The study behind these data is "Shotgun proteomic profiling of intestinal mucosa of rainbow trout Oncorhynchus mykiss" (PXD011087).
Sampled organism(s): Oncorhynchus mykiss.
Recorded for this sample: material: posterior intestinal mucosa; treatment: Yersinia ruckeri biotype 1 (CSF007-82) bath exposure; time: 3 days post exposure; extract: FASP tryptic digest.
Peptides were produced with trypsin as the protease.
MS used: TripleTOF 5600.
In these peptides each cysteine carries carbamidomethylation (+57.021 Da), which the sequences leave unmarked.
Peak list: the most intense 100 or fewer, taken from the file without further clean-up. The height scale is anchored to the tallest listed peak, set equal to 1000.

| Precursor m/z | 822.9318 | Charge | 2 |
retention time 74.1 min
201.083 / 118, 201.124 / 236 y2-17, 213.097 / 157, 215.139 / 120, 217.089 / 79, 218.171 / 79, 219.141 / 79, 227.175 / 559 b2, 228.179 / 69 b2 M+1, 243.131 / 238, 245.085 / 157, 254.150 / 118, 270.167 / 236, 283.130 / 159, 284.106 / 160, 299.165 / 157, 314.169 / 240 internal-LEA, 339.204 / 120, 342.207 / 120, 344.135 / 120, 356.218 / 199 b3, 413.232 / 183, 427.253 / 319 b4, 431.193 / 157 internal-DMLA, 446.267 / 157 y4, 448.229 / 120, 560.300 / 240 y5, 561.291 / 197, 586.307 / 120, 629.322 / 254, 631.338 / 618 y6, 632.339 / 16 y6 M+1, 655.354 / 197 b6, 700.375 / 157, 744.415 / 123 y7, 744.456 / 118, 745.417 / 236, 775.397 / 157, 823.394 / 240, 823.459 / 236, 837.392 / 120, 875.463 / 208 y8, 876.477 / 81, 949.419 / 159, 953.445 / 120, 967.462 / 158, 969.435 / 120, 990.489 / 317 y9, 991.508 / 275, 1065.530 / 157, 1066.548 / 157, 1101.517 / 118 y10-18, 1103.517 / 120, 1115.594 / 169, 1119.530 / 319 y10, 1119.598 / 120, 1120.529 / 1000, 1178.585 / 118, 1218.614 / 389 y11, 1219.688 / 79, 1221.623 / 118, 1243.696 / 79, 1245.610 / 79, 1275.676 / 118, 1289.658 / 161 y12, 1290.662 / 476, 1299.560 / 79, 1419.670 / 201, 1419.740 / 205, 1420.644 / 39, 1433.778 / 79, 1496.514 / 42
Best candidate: LLEAVEDMLANDIAK (firm, 99%)
Mods: none
Elemental formula: C71H121N17O25S
Calculated mass: 1643.8440 Da
Mass error: +3.1 ppm
Intensity explained: 35%
Bond coverage: 10 of 14
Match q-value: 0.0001